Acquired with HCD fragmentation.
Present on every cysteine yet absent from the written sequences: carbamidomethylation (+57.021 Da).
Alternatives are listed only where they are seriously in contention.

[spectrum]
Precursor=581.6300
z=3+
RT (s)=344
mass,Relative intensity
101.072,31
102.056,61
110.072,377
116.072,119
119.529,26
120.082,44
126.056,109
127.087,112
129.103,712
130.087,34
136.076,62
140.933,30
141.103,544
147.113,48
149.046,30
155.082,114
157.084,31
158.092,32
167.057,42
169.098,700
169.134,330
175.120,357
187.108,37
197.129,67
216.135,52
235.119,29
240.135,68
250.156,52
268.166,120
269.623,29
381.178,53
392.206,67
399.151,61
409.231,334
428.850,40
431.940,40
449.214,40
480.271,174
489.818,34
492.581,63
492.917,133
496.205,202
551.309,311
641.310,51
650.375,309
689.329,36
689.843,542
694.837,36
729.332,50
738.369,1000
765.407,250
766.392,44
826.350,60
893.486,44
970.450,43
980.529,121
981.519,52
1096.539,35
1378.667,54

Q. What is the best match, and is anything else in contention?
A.
- APVPPGEDSKDVAAPHR	99%

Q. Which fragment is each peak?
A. 738.369 y14++, 169.098 b2+, 141.103 a2+, 689.843 y13++, 110.072 immonium H, 175.120 y1+, 409.231 y3+, 169.134 int. PV-CO, 551.309 y5+, 650.375 y6+, 765.407 y7+, 496.205 int. PPGED, 480.271 y4+, 980.529 y9+, 268.166 b3+, 155.082 int. PG, 127.087 int. PG-CO, 240.135 int. AAP, 197.129 int. PV, 392.206 y3-NH3+, 492.581 y14+++, 399.151 int. PGED, 102.056 immonium E, 1378.667 y13+, 381.178 int. PPGE, 216.135 int. SK, 250.156 b3-H2O+, 641.310 y12++, 893.486 y8+, 158.092 y1-NH3+, 235.119 int. PH